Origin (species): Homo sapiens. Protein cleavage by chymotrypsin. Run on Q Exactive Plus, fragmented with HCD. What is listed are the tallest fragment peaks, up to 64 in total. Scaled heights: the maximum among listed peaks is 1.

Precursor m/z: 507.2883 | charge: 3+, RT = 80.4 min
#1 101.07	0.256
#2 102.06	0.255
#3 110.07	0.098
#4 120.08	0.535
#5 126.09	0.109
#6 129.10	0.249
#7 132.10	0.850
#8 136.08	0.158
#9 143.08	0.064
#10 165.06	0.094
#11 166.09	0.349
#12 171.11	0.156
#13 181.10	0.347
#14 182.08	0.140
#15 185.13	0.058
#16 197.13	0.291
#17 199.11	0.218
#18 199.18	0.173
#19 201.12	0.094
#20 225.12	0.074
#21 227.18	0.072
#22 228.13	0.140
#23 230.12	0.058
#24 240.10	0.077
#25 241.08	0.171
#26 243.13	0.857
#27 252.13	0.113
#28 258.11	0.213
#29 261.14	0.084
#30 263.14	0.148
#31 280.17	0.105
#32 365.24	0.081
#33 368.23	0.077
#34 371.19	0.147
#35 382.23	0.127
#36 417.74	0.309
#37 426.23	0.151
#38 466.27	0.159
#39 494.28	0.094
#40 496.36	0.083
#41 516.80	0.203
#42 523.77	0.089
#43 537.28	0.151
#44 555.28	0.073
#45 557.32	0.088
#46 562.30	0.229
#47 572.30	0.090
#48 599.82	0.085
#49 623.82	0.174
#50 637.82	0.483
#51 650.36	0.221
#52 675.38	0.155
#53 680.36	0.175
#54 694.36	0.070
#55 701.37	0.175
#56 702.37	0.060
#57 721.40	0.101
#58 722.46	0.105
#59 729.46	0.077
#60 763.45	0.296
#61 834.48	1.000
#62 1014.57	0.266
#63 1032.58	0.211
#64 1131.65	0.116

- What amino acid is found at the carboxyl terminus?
  L/I, that is, leucine or isoleucine.

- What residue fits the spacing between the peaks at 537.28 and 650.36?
  A difference of 113.08 is observed; it matches leucine or isoleucine (L/I), residue mass 113.08.

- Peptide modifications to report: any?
  No modifications to list.

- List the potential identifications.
  KGHVDILAPTVQEL (confidence 99%)

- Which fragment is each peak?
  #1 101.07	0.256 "Q immonium"
#2 102.06	0.255 "E immonium"
#3 110.07	0.098 "H immonium"
#4 120.08	0.535 "?"
#5 126.09	0.109 "?"
#6 129.10	0.249 "?"
#7 132.10	0.850 "y1"
#8 136.08	0.158 "?"
#9 143.08	0.064 "?"
#10 165.06	0.094 "?"
#11 166.09	0.349 "?"
#12 171.11	0.156 "internal PT-CO"
#13 181.10	0.347 "internal PT-H2O"
#14 182.08	0.140 "?"
#15 185.13	0.058 "internal LA"
#16 197.13	0.291 "?"
#17 199.11	0.218 "internal PT"
#18 199.18	0.173 "internal IL-CO"
#19 201.12	0.094 "internal TV"
#20 225.12	0.074 "?"
#21 227.18	0.072 "internal IL"
#22 228.13	0.140 "internal VQ"
#23 230.12	0.058 "internal QE-CO"
#24 240.10	0.077 "internal QE-H2O"
#25 241.08	0.171 "?"
#26 243.13	0.857 "y2-H2O"
#27 252.13	0.113 "?"
#28 258.11	0.213 "internal QE"
#29 261.14	0.084 "y2"
#30 263.14	0.148 "?"
#31 280.17	0.105 "?"
#32 365.24	0.081 "?"
#33 368.23	0.077 "?"
#34 371.19	0.147 "y3-H2O"
#35 382.23	0.127 "b7++"
#36 417.74	0.309 "b8++"
#37 426.23	0.151 "internal PTVQ"
#38 466.27	0.159 "b9++"
#39 494.28	0.094 "?"
#40 496.36	0.083 "?"
#41 516.80	0.203 "b10++"
#42 523.77	0.089 "?"
#43 537.28	0.151 "b5"
#44 555.28	0.073 "internal PTVQE"
#45 557.32	0.088 "?"
#46 562.30	0.229 "?"
#47 572.30	0.090 "?"
#48 599.82	0.085 "?"
#49 623.82	0.174 "?"
#50 637.82	0.483 "?"
#51 650.36	0.221 "b6"
#52 675.38	0.155 "?"
#53 680.36	0.175 "?"
#54 694.36	0.070 "?"
#55 701.37	0.175 "?"
#56 702.37	0.060 "?"
#57 721.40	0.101 "?"
#58 722.46	0.105 "?"
#59 729.46	0.077 "?"
#60 763.45	0.296 "b7"
#61 834.48	1.000 "b8"
#62 1014.57	0.266 "b10-H2O"
#63 1032.58	0.211 "b10"
#64 1131.65	0.116 "b11"

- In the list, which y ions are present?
  y1 and y2.

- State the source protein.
  ATP-dependent RNA helicase DDX1 (DDX1, Q92499), residues 702 to 715.

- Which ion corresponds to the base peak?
  Identity of m/z 834.48: b8 - the first 8 residues (KGHVDILA), charge 1+.